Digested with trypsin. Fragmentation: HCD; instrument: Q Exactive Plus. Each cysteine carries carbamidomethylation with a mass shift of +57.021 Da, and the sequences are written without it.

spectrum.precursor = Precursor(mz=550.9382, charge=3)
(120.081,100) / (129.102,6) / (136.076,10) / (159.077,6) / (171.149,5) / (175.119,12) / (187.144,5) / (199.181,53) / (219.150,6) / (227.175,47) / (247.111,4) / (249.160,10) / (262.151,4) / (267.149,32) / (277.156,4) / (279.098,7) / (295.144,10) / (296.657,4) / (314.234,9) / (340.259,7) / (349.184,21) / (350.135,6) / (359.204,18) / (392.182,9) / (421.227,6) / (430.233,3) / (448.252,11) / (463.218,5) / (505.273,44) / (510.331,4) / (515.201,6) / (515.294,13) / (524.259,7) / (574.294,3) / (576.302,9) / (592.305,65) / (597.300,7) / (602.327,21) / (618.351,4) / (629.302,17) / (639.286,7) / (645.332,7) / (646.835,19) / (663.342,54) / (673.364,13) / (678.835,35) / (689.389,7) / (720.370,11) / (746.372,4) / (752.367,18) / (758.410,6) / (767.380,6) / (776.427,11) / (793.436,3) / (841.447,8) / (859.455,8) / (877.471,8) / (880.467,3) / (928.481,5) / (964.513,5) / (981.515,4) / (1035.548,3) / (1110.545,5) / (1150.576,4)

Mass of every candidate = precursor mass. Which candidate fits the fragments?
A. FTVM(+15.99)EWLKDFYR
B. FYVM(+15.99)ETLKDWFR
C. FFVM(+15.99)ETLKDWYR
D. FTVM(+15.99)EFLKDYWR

FFVM(+15.99)ETLKDWYR (C). Looking at matched b and y ions, we get 4 for A, 2 for B, 11 for C and 6 for D.

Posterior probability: 99%
Ion assignments: [(175.119, "y1"), (524.259, "y3"), (639.286, "y4"), (767.380, "y5"), (880.467, "y6"), (981.515, "y7"), (1110.545, "y8"), (629.302, "y9^2"), (678.835, "y10^2"), (752.367, "y11^2"), (295.144, "b2"), (597.300, "y9-CH4SO^2"), (646.835, "y10-CH4SO^2"), (720.370, "y11-CH4SO^2"), (267.149, "a2"), (120.081, "imm F"), (136.076, "imm Y")]